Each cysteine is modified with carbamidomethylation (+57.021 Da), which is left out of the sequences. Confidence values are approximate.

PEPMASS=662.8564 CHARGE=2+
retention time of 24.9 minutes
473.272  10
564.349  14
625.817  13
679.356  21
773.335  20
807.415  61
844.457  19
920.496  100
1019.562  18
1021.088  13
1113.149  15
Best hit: GTFVLQDNKFR - 90%
Monoisotopic mass: 1323.6935 Da; Precursor mass error: +3.6 ppm; Intensity explained: 66%; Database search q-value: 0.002; Order not shown by the fragments: G1-F3, D7-R11
What each peak is:
y_5: 679.356
y_6 +Q: 807.415
y_7 +L: 920.496
y_8 +V: 1019.562

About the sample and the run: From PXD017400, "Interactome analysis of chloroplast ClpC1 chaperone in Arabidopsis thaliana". The material is from Arabidopsis thaliana. Conditions of this sample: material: rosette leaf, StrepTactin affinity eluate. The proteins underwent trypsin digestion. Instrument | Q Exactive.